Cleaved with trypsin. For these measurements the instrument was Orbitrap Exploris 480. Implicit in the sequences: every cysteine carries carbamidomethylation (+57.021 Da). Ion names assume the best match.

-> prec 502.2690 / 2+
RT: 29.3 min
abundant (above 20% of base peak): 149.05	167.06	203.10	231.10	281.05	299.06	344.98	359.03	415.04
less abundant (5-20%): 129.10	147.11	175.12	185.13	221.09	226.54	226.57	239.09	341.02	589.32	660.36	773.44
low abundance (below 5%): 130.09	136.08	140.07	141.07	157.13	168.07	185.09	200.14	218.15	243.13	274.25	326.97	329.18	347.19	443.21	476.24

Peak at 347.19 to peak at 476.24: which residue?
Subtraction gives 129.05, which matches the residue mass of glutamate (E) (129.04).

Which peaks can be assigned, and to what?
147.11 y1 +K | 218.15 y2 +A | 347.19 y3 +E | 476.24 y4 +E | 589.32 y5 +L | 660.36 y6 +A | 773.44 y7 +I | 231.10 b2 +TE | 129.10 y1-H2O | 130.09 y1-NH3 | 200.14 y2-H2O | 329.18 y3-H2O | 203.10 a2 | 443.21 internal ALEE

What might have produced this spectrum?
TEIALEEAK (0.99)

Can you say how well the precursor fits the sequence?
+0.1 ppm, based on a calculated m/z of 502.2689.

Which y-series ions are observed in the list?
y1, y2, y3, y4, y5, y6 and y7.

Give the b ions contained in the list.
b2.